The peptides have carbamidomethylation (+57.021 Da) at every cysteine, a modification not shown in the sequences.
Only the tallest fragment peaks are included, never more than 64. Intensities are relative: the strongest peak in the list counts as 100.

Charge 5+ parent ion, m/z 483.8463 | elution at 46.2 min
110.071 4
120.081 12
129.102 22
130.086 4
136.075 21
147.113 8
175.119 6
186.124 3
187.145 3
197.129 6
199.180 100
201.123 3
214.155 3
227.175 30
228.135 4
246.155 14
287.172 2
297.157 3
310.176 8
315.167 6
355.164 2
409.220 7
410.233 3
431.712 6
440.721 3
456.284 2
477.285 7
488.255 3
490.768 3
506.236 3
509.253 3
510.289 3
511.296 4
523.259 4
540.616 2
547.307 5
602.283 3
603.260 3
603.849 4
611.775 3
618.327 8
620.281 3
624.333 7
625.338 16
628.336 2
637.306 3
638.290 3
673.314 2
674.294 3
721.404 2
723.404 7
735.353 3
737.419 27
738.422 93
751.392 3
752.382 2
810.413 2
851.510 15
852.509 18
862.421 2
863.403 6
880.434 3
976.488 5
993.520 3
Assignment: QLFHPEQLITGKEDAANNYAR, probable, 90%
Formula: C106H163N31O34 | Monoisotopic mass: 2414.1979 Da | Bonds covered: 8 of 20 | Measured neutral mass: 2414.195 Da
Annotation: 110.071 = H immonium; 120.081 = F immonium; 136.075 = Y immonium; 175.119 = y1; 214.155 = a2; 246.155 = y2; 287.172 = internal TGK; 297.157 = internal GKE-H2O; 315.167 = internal GKE; 355.164 = internal PEQ; 409.220 = y3; 431.712 = b7-H2O(2+); 440.721 = b7(2+); 456.284 = internal QLIT; 488.255 = b8-H2O(2+); 506.236 = y4-NH3; 509.253 = b4-NH3; 523.259 = y4; 620.281 = y5-NH3; 624.333 = b11-NH3(2+); 637.306 = y5; 735.353 = b6-NH3; 752.382 = b6; 810.413 = b14-NH3(2+); 862.421 = b7-H2O; 863.403 = b7-NH3; 880.434 = b7; 976.488 = b8-NH3; 993.520 = b8

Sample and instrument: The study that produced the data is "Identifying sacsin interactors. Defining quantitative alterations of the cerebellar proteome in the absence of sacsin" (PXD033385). Species in the dataset: Homo sapiens and Mus musculus. Recorded for this sample: strain: C57BL/6; material: cerebellum; genotype: Sacs knockout; extract: whole tissue lysate (8 M urea); method: Orbitrap Exploris 480. Enzyme: trypsin. Fragmentation | HCD.